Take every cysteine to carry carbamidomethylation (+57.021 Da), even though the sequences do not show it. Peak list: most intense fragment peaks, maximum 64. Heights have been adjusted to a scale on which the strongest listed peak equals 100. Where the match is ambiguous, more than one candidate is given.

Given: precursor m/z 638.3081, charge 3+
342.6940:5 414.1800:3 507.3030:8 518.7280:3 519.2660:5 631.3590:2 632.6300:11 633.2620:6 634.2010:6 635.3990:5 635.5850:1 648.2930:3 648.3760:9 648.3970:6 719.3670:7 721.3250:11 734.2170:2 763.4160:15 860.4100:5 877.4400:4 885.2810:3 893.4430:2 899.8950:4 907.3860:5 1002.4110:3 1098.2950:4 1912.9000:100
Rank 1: QRYASDWENDPTFKR
How sure: 0.90
Calculated monoisotopic mass: 1911.8864 Da
Error: +8.4 ppm
Backbone bonds with an ion: 5 of 14
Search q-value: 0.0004
Protein match: NADH:ubiquinone oxidoreductase subunit 8 (CHLRE_12g496750v5, Q6V9B1)
Measured neutral mass: 1911.902 Da
Assigned peaks: 648.3760 is y_5; 763.4160 is y_6 +D; 877.4400 is y_7 +N; 519.2660 is b_4; 721.3250 is b_6 +SD; 518.7280 is b_8++ +WE; 633.2620 is b_10++ +ND; 631.3590 is y_5-NH3; 632.6300 is p-NH3+++; 1912.9000 is p

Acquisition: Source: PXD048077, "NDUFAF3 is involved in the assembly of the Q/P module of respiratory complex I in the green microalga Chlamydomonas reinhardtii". The origin of the sample is Chlamydomonas reinhardtii. Experimental condition: material: purified mitochondria; extract: immunoprecipitation eluate. Proteins were cut into peptides with trypsin. The instrument in this experiment was Q Exactive.